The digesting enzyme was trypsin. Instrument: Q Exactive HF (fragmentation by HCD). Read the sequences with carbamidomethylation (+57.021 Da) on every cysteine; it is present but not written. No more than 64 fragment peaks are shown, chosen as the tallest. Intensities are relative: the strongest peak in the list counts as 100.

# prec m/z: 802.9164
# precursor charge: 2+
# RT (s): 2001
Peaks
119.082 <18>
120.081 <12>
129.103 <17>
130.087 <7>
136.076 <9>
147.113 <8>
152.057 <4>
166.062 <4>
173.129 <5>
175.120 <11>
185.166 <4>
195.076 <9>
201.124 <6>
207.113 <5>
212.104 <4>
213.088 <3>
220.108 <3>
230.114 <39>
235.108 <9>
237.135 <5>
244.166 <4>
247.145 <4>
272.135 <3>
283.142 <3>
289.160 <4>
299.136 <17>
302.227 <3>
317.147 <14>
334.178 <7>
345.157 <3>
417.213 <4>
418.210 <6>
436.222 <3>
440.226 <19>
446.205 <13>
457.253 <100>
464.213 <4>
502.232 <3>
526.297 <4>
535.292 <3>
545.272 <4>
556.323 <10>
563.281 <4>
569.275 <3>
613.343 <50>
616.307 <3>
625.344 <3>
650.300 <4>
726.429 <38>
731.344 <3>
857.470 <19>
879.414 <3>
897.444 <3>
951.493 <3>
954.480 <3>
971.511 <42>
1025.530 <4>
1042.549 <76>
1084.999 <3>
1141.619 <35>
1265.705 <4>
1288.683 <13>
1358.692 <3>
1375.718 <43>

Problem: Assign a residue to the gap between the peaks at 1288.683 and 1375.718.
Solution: The two peaks differ by 87.035; this matches serine (S), residue mass 87.032.

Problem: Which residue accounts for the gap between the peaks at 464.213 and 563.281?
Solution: The residue matching the gap of 99.068 is valine (V), residue mass 99.068.

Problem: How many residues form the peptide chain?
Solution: 15 residues in total.

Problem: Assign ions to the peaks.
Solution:
| m/z | ion |
|---|---|
| 175.120 | y1 +R |
| 289.160 | y2 +N |
| 457.253 | y4 +PA |
| 556.323 | y5 +V |
| 613.343 | y6 +G |
| 726.429 | y7 +L |
| 857.470 | y8 +M |
| 971.511 | y9 +N |
| 1042.549 | y10 +A |
| 1141.619 | y11 +V |
| 1288.683 | y12 +F |
| 1375.718 | y13 +S |
| 230.114 | b2 +TQ |
| 317.147 | b3 +S |
| 464.213 | b4 +F |
| 563.281 | b5 +V |
| 879.414 | b8 +ANM |
| 272.135 | y2-NH3 |
| 440.226 | y4-NH3 |
| 954.480 | y9-NH3 |
| 1025.530 | y10-NH3 |
| 1358.692 | y13-NH3 |
| 212.104 | b2-H2O |
| 213.088 | b2-NH3 |
| 299.136 | b3-H2O |
| 446.205 | b4-H2O |
| 545.272 | b5-H2O |
| 616.307 | b6-H2O |
| 731.344 | b7-NH3 |
| 436.222 | a4 |
| 535.292 | a5 |
| 207.113 | internal SF-CO |
| 235.108 | internal SF |
| 247.145 | internal FV |
| 283.142 | internal PAN |
| 334.178 | internal SFV |
| 120.081 | imm F |

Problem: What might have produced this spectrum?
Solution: TQSFVANMLGVPANR (confidence 99%)

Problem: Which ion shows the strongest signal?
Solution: That peak, m/z 457.253, is y4: the last 4 residues (PANR), charge 1+.

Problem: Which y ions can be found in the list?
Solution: y1, y2, y4, y5, y6, y7, y8, y9, y10, y11, y12 and y13.

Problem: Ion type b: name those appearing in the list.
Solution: b2, b3, b4, b5 and b8.